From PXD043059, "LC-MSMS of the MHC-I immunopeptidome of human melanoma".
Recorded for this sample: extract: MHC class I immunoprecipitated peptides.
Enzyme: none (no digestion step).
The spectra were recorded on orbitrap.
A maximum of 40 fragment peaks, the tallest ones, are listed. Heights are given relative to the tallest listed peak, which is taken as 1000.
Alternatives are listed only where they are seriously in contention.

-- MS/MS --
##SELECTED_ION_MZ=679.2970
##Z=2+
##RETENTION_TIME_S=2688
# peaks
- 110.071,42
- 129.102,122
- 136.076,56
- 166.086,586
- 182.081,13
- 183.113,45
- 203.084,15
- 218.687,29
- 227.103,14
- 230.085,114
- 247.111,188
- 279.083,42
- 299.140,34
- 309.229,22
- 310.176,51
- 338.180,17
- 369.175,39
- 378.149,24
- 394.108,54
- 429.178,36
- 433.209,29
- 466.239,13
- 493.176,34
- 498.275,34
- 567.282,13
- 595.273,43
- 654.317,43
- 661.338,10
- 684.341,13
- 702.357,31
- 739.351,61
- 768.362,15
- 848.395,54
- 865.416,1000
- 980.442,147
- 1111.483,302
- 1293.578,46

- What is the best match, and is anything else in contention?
  1. VM[Oxidation]MDPNSTQRY - 0.99

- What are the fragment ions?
  y7 at 865.416, y9 at 1111.483, b2 at 247.111, y8 at 980.442, immonium Y at 136.076, M[Oxidation]MD internal at 394.108, y7-NH3 at 848.395, b2-CH4SO at 183.113, y5 at 654.317, M[Oxidation]M internal at 279.083, b4-CH4SO at 429.178, b4 at 493.176, y7^2 at 433.209, b3 at 378.149, y2 at 338.180, y6 at 768.362, PNSTQR internal at 684.341, y4 at 567.282, y1 at 182.081, y3 at 466.239